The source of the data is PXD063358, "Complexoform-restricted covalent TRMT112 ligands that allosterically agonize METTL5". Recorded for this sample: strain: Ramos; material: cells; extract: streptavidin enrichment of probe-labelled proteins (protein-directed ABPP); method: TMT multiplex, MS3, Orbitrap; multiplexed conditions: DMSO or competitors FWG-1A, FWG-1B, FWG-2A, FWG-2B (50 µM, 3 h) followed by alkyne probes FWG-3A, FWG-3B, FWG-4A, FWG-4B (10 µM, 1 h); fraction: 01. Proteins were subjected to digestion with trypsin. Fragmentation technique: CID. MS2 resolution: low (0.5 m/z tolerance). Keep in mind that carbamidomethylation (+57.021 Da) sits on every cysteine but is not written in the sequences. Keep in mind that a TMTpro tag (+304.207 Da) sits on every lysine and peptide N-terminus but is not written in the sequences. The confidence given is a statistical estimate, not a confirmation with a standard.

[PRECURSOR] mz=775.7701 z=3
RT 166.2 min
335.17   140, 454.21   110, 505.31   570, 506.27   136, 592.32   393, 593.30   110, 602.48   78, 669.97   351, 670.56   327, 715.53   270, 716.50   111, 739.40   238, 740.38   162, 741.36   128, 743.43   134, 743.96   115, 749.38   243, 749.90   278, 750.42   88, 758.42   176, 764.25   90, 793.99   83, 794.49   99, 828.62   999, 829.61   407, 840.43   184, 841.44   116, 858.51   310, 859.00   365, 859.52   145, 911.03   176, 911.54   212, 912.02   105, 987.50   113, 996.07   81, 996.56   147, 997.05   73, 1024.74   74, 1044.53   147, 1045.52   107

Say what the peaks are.
y_2 = 335.17; y_4 = 505.31; y_5 = 592.32; y_6 = 739.40; y_7 = 840.43; y_8 = 987.50; y_9 = 1044.53; y_13++ = 749.38; b_3 = 602.48; b_4 = 715.53; b_5 = 828.62; b_7 = 1024.74; b_10++ = 669.97; b_11++ = 743.43; b_12++ = 793.99; b_14++ = 911.03; b_16++ = 996.07; b_13-H2O++ = 858.51; y_4 iso1 = 506.27; y_5 iso1 = 593.30; b_4 iso1 = 716.50; b_5 iso1 = 829.61; y_7 iso1 = 841.44; y_9 iso1 = 1045.52

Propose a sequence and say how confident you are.
ALLLLPVEQGFTFSGICR (0.99)

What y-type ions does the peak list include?
y2, y4, y5, y6, y7, y8, y9 and y13.